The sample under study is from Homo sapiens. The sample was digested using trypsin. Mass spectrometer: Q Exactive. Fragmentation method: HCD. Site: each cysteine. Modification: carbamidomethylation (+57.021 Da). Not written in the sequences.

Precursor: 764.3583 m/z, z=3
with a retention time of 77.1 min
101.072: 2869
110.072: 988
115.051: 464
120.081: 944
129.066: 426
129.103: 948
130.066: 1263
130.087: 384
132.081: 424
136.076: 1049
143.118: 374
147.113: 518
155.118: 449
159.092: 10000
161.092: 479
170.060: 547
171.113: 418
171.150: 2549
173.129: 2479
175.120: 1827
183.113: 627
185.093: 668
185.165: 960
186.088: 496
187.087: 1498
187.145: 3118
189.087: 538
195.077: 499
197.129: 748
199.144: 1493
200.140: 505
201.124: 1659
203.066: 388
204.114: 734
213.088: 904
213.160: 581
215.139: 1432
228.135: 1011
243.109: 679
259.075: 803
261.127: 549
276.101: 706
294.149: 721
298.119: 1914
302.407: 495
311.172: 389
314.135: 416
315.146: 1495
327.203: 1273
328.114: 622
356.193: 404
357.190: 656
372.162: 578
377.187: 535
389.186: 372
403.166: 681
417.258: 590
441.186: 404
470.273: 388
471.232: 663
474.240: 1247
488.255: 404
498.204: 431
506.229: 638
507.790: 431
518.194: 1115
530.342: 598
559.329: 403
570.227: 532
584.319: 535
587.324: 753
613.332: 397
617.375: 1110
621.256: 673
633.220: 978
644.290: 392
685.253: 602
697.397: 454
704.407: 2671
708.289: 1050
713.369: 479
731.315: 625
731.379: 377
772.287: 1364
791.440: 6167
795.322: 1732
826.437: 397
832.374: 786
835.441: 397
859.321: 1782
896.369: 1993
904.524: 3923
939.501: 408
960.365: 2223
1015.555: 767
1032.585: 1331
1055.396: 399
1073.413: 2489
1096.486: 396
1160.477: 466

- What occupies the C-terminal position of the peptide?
  Residue: arginine (R).

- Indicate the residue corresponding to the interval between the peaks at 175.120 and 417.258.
  Gap: 242.138 | Match: lysine (K) with a diglycine remnant of ubiquitin | Residue mass: 242.138

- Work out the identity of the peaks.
  175.120 [y(1)] | 417.258 [y(2)] | 530.342 [y(3)] | 617.375 [y(4)] | 704.407 [y(5)] | 791.440 [y(6)] | 904.524 [y(7)] | 1032.585 [y(8)] | 213.088 [b(2)] | 314.135 [b(3)] | 518.194 [b(5)] | 633.220 [b(6)] | 1073.413 [b(10)] | 1015.555 [y(8)-NH3] | 507.790 [y(8)-H2O++] | 195.077 [b(2)-H2O] | 1055.396 [b(10)-H2O] | 185.093 [a(2)] | 328.114 [int(DPD)] | 403.166 [int(PTGM[Oxidation])] | 101.072 [Q immonium] | 159.092 [W immonium]

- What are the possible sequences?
  DPTGM[Oxidation]DPDDIWQLSSSLK[GG]R (near certain, 99%)

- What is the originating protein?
  Signal peptidase complex subunit 2 (SPCS2, Q15005), residues 147 to 165.

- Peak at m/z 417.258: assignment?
  Ion y(2) is the peak at m/z 417.258: the last 2 residues (KR), charge 1+.

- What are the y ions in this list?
  y1, y2, y3, y4, y5, y6, y7 and y8.